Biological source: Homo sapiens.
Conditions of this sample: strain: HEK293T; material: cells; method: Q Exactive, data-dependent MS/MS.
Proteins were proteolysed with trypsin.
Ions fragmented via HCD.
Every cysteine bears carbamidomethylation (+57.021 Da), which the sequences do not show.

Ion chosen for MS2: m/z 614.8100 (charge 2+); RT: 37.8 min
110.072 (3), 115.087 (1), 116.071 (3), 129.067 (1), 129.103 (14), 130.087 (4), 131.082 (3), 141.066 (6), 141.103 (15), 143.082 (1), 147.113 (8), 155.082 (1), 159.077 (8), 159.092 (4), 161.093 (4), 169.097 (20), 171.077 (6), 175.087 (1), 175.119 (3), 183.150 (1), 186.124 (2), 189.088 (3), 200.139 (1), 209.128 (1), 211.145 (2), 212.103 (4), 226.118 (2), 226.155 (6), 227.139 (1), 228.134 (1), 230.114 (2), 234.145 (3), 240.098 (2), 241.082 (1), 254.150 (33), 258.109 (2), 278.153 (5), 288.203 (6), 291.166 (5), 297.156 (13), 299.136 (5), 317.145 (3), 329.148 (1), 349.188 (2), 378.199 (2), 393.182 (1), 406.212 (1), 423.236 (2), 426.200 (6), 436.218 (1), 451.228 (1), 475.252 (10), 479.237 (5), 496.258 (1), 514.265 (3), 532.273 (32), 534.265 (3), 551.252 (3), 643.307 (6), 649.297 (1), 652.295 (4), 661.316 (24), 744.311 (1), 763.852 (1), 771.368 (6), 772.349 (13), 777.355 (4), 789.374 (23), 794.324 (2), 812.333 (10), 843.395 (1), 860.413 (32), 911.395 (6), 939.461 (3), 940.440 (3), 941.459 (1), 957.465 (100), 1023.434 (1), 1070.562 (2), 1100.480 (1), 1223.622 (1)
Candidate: GTLPAQEGPSGSK
P(correct): 90%
Modified residues: none; Chemical formula: C51H85N15O20; Error: -3.3 ppm; Explained intensity: 78%; From protein: Uncharacterized protein C15orf39 (C15orf39, Q6ZRI6); Protein positions: 550-562
Annotated peaks: [(147.113, "y1 +K"), (234.145, "y2 +S"), (291.166, "y3 +G"), (378.199, "y4 +S"), (475.252, "y5 +P"), (532.273, "y6 +G"), (661.316, "y7 +E"), (789.374, "y8 +Q"), (860.413, "y9 +A"), (957.465, "y10 +P"), (479.237, "y10^2"), (159.077, "b2 +GT"), (129.103, "y1-H2O"), (130.087, "y1-NH3"), (514.265, "y6-H2O"), (643.307, "y7-H2O"), (771.368, "y8-H2O"), (772.349, "y8-NH3"), (939.461, "y10-H2O"), (940.440, "y10-NH3"), (141.066, "b2-H2O"), (254.150, "b3-H2O"), (131.082, "a2"), (141.103, "int PA-CO"), (155.082, "int GP"), (169.097, "int PA"), (183.150, "int LP-CO"), (211.145, "int LP"), (230.114, "int QE-CO"), (240.098, "int QE-H2O"), (258.109, "int QE"), (297.156, "int PAQ"), (299.136, "int GPSG"), (329.148, "int AQE"), (426.200, "int PAQE")]